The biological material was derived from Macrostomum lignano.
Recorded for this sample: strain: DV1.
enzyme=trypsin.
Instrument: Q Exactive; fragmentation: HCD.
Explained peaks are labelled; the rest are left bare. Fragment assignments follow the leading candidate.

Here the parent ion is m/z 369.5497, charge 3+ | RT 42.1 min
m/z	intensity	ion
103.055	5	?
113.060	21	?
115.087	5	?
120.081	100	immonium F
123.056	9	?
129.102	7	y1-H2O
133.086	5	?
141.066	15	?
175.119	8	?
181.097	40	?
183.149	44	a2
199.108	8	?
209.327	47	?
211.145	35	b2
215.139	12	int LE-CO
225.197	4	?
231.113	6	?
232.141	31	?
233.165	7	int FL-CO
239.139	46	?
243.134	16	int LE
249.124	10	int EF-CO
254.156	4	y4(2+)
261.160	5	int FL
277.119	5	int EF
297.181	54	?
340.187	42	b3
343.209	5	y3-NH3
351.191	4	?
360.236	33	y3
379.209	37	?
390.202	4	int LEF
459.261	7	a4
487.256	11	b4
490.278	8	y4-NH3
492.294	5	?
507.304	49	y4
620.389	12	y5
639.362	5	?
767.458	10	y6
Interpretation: PLEFLFGRK
Match probability: 99%
Formula: C54H83N13O12
Backbone bonds with an ion: 5 of 8
Observed mass: 1105.627 Da